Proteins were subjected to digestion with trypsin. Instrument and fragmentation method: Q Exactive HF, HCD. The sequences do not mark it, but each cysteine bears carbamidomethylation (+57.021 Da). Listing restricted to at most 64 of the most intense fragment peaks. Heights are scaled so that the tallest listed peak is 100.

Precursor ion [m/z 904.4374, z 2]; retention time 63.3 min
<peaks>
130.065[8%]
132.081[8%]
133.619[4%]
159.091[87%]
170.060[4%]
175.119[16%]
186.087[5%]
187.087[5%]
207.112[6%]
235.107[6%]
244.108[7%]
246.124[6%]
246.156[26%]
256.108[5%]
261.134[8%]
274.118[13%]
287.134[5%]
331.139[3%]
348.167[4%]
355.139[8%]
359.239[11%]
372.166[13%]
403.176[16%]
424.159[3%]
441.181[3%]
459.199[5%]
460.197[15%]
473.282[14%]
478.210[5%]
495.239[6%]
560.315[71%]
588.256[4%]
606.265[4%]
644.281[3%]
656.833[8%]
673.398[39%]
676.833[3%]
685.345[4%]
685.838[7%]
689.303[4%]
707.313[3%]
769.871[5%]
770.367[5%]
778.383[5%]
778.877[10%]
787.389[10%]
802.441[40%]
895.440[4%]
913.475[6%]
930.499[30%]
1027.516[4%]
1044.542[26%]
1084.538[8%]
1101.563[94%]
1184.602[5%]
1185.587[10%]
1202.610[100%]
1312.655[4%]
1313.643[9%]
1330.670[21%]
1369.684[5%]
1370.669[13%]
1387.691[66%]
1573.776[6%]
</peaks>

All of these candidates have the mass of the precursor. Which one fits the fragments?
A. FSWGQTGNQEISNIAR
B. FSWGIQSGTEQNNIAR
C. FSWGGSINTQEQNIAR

Pick A, FSWGQTGNQEISNIAR.

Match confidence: high, 99%
Assignments:
m/z 175.12: y1
m/z 246.16: y2
m/z 359.24: y3
m/z 473.28: y4
m/z 560.32: y5
m/z 673.40: y6
m/z 802.44: y7
m/z 930.50: y8
m/z 1044.54: y9
m/z 1101.56: y10
m/z 1202.61: y11
m/z 1330.67: y12
m/z 1387.69: y13
m/z 1573.78: y14
m/z 787.39: y14^2+
m/z 235.11: b2
m/z 478.21: b4
m/z 606.27: b5
m/z 707.31: b6
m/z 913.48: y8-17
m/z 1027.52: y9-17
m/z 1084.54: y10-17
m/z 1184.60: y11-18
m/z 1185.59: y11-17
m/z 1312.66: y12-18
m/z 1313.64: y12-17
m/z 656.83: y12-18^2+
m/z 1369.68: y13-18
m/z 1370.67: y13-17
m/z 685.35: y13-18^2+
m/z 685.84: y13-17^2+
m/z 778.38: y14-18^2+
m/z 778.88: y14-17^2+
m/z 403.18: b3-18
m/z 460.20: b4-18
m/z 588.26: b5-18
m/z 689.30: b6-18
m/z 207.11: a2
m/z 895.44: precursor-18^2+
m/z 186.09: int GQ
m/z 244.11: int WG
m/z 246.12: int SW-28
m/z 256.11: int SW-18
m/z 274.12: int SW
m/z 287.13: int GQT
m/z 331.14: int SWG
m/z 372.17: int WGQ
m/z 459.20: int SWGQ
m/z 159.09: Imm-W